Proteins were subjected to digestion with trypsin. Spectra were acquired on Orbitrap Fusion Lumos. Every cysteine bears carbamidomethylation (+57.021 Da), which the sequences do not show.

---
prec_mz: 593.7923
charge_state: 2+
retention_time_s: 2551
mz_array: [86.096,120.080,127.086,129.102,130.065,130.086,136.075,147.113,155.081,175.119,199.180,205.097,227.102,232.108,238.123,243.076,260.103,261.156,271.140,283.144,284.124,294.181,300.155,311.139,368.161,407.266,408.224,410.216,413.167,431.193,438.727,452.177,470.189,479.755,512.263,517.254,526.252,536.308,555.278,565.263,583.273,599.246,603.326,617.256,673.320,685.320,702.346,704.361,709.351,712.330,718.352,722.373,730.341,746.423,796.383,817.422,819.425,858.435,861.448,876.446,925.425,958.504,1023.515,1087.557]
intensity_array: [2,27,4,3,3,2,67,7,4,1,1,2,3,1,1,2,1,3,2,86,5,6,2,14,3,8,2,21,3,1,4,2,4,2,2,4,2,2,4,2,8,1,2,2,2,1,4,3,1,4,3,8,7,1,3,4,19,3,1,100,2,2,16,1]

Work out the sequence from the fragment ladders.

The neutral mass is 1185.570 Da for the 2+ precursor at m/z 593.7923.

y series, reading in from the C-terminus, initial value water plus a proton (19.018):
y1 147.113: +128.095 = K
y2 294.181: +147.068 = F
y3 407.266: +113.085 = L/I
y4 536.308: +129.042 = E
y? 722.373: +186.065 = a gap that may be W, or A + D, or E + G (this step gives no order)
y? 819.425: +97.052 = P
y? 876.446: +57.021 = G
y? 1023.515: +147.069 = F
MH+ - last y ion: 163.06 = Y

With a proton (1.007) as the starting point, the b ladder from the N-terminus reads:
b2 311.139: +310.132 = a gap that may be F + Y (this step gives no order)
b3 368.161: +57.022 = G

Reading, N- to C-terminus: YFGP[gap 186.065]ELFK (unresolved stretches are given as masses). L = Leu or Ile.

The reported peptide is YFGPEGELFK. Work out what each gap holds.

186.065: EG, 186.064 by calculation
Whole peptide: calculated 1185.571 Da, measured 1185.570.

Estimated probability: 99%
Matched peaks: [(86.096, "immonium L/I"), (120.080, "immonium F"), (127.086, "GP-CO internal"), (129.102, "y1-H2O"), (130.086, "y1-NH3"), (136.075, "immonium Y"), (147.113, "y1"), (155.081, "GP internal"), (205.097, "FG internal"), (227.102, "PE internal"), (283.144, "a2"), (284.124, "GPE internal"), (294.181, "y2"), (300.155, "GEL internal"), (311.139, "b2"), (368.161, "b3"), (407.266, "y3"), (410.216, "y7 2+"), (413.167, "PEGE internal"), (431.193, "FGPE internal"), (438.727, "y8 2+"), (512.263, "y9 2+"), (526.252, "PEGEL internal"), (536.308, "y4"), (673.320, "PEGELF internal"), (704.361, "y6-H2O"), (722.373, "y6"), (819.425, "y7"), (858.435, "y8-H2O"), (876.446, "y8"), (1023.515, "y9")]